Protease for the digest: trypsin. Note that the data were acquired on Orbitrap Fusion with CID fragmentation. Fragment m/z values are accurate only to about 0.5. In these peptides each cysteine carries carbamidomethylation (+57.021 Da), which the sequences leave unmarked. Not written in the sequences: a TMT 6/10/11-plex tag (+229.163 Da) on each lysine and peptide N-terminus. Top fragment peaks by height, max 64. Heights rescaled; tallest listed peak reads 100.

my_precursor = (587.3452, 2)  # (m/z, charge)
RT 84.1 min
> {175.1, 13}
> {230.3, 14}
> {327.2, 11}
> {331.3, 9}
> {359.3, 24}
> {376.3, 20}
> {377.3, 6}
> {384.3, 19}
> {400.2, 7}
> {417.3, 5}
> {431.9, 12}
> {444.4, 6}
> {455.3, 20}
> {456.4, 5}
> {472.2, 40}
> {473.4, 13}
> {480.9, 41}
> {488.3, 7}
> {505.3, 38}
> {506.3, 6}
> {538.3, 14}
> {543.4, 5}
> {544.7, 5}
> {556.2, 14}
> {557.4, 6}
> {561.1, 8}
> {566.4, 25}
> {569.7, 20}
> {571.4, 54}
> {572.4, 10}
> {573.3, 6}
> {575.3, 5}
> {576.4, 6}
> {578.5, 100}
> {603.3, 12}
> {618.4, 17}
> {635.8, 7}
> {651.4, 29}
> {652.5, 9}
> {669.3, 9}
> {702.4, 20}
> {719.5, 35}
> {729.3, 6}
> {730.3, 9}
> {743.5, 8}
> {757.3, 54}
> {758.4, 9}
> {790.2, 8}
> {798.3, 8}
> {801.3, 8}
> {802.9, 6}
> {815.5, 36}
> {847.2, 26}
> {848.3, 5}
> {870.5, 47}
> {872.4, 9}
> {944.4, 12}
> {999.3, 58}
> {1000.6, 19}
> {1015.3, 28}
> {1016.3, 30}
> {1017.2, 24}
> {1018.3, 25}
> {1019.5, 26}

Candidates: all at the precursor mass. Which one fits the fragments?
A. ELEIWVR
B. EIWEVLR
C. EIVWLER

Candidate C. The matched b and y ions number 7 for A, 6 for B and 11 for C.

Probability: 0.99
Fragment ions: 175.1 -> y1 | 417.3 -> y3 | 603.3 -> y4 | 702.4 -> y5 | 815.5 -> y6 | 359.3 -> b1 | 472.2 -> b2 | 571.4 -> b3 | 757.3 -> b4 | 870.5 -> b5 | 999.3 -> b6 | 400.2 -> y3-NH3 | 331.3 -> a1 | 444.4 -> a2 | 543.4 -> a3 | 578.5 -> p-H2O++ | 473.4 -> b2 isotope | 572.4 -> b3 isotope | 758.4 -> b4 isotope